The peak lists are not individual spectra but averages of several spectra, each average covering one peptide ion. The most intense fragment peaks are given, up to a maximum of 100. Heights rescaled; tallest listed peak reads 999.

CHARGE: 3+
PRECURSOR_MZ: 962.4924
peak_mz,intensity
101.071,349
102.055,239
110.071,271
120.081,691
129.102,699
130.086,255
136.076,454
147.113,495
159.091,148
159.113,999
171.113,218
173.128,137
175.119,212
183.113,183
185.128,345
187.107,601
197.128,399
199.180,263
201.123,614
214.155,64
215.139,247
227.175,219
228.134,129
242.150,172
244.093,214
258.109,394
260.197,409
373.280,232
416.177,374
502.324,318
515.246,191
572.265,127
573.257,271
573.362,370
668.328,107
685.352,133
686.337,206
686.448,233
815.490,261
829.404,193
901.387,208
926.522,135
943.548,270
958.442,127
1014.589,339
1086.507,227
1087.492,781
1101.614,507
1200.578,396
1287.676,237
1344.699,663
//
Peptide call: SVNDVKADEQ(+0.98)ILDIGDASAQELAEILK
Estimated confidence: near certain
Mods: deamidation on Q10; Molecular formula: C123H205N31O48; Backbone bonds with an ion: 19 of 26; Order not fixed by the main ion series: S1-V2, N3-D4, K6-D8, L12-I14, D16-A17
Assignments: 159.113 -> a2+, 1087.492 -> b10+, 129.102 -> y1-H2O+, 1344.699 -> y13+, 187.107 -> b2+, 1101.614 -> y10+, 147.113 -> y1+, 260.197 -> y2+, 1200.578 -> b11+, 258.109 -> internal QE, 416.177 -> b4+, 573.362 -> y5+, 101.071 -> immonium Q, 185.128 -> internal LA, 1014.589 -> y9+, 502.324 -> y4+, 943.548 -> y8+, 199.180 -> internal IL-CO, 815.490 -> y7+, 130.086 -> y1-NH3+, 102.055 -> immonium E, 1287.676 -> y12+, 686.448 -> y6+, 373.280 -> y3+, 227.175 -> internal IL, 171.113 -> internal IG, 244.093 -> internal GDA, 829.404 -> b8+, 515.246 -> b5+, 926.522 -> y8-NH3+, 958.442 -> b9+

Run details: The sample was sourced from Escherichia coli. Acquired with HCD fragmentation.